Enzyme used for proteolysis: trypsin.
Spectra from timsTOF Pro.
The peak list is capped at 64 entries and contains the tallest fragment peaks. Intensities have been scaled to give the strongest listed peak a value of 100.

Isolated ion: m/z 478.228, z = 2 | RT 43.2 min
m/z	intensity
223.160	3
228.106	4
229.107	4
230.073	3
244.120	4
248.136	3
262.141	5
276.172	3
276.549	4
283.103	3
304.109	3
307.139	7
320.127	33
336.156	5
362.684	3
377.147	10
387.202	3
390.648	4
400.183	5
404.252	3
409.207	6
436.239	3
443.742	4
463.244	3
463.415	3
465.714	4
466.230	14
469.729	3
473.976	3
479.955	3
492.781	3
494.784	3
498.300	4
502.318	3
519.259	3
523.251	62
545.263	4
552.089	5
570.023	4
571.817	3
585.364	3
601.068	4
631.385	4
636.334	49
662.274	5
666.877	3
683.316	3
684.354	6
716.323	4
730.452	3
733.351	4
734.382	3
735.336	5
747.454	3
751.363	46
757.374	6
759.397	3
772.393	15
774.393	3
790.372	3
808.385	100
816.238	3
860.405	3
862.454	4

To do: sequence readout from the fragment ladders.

Given a precursor m/z of 478.228 and a charge of 2+, the neutral mass equals 954.441 Da.

y series, C-terminal end first, starting from the mass of water plus a proton (19.018):
y2 262.141: +243.123 = a mass that would fit D + K, or R + S
y3 409.207: +147.066 = F
y4 466.230: +57.023 = G
y5 523.251: +57.021 = G
y6 636.334: +113.083 = L/I
y7 751.363: +115.029 = D
y8 808.385: +57.022 = G
From the last y ion to the intact peptide (MH+): 147.06 = F

From these steps alone: FGDLGGF[243.123 Da]. L stands for leucine or isoleucine, which have the same mass.

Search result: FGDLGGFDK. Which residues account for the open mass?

Gap 243.123 -> DK (243.122)
The peptide's calculated mass is 954.445 Da.

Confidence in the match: 0.99
Peak labels: 262.141 is y(2) | 320.127 is b(3) | 377.147 is int(GGFD) | 409.207 is y(3) | 466.230 is y(4) | 523.251 is y(5) | 636.334 is y(6) | 733.351 is y(7)-H2O | 751.363 is y(7) | 790.372 is y(8)-H2O | 808.385 is y(8)